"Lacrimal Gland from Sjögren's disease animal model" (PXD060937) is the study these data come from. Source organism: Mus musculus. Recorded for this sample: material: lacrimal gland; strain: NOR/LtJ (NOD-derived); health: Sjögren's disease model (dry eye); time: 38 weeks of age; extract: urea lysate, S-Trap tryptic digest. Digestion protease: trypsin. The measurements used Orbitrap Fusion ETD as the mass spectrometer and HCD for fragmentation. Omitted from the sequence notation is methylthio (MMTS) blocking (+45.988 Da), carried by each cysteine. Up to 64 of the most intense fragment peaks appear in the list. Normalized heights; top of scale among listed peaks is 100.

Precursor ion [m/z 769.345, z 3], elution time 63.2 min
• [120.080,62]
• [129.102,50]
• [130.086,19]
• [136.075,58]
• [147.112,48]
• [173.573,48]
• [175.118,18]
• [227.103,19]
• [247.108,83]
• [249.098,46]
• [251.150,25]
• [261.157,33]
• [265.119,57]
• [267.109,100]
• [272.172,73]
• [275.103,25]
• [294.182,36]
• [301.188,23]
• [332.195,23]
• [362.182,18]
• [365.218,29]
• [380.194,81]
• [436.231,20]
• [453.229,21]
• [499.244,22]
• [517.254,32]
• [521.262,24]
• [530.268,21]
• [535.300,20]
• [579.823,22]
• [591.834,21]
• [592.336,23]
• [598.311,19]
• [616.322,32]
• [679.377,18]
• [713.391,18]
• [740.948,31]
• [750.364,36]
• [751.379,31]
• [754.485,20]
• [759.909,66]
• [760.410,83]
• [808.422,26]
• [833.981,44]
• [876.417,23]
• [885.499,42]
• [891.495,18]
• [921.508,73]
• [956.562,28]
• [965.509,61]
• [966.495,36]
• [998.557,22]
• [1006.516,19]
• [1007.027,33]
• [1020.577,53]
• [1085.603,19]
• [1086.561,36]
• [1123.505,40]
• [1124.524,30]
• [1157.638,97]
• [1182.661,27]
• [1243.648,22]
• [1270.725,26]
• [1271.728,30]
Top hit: AHIMPAEFSSCPLNSDEAVNK, very likely, 90%
Mods: only the fixed ones | Chemical formula: C97H152N26O33S3 | Theoretical neutral mass: 2305.0177 Da | Share of listed intensity explained: 14% | Bonds covered: 6 of 20 | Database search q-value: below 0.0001
Assignments:
147.112: y1
261.157: y2
876.417: y8
1086.561: y10
453.229: b4
750.364: b7
129.102: y1-H2O
130.086: y1-NH3
120.080: imm(F)